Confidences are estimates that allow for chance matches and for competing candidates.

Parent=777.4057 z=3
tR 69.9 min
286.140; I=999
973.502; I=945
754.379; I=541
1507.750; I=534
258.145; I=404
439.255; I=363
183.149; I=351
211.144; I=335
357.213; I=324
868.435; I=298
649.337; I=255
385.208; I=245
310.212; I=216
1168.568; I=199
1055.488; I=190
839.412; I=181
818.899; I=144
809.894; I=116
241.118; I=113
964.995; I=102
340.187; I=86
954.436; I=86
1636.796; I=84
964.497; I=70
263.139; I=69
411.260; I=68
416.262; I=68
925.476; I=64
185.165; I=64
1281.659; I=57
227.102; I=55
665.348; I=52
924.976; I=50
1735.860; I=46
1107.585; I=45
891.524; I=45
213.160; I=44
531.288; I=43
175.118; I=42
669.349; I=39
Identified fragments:
175.118,y(1)
416.262,y(3)
531.288,y(4)
839.412,y(7)
954.436,y(8)
1055.488,y(9)
1168.568,y(10)
1281.659,y(11)
1507.750,y(13)
754.379,y(13)^2
1636.796,y(14)
818.899,y(14)^2
1735.860,y(15)
868.435,y(15)^2
924.976,y(16)^2
973.502,y(17)^2
286.140,b(3)
385.208,b(4)
809.894,y(14)-H2O^2
964.497,y(17)-H2O^2
964.995,y(17)-NH3^2
258.145,a(3)
357.213,a(4)
183.149,PI-CO internal
185.165,LV-CO internal
211.144,PI internal
213.160,LV internal
227.102,EP internal
310.212,LVP internal
340.187,PEI internal
439.255,PIVE internal
665.348,PIVEPE internal
669.349,PEILTD internal
925.476,y(16)^2 iso1
Proposed sequence: N(deam)GLVPIVEPEILTDGNHDLQR
Estimated confidence: fairly confident, 90%
Also possible: none close
Mods: deamidation on N1 | Elemental formula: C101H164N28O35 | Observed mass: 2329.195 Da

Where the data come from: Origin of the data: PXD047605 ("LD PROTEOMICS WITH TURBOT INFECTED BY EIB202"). The sample material stems from Scophthalmus maximus. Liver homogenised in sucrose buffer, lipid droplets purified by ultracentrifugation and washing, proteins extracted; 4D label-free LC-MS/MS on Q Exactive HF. Sample details: material: liver lipid droplets; time: 48 hours post-injection; treatment: PBS injection (control). The protease used was trypsin. Acquisition: HCD on Q Exactive HF.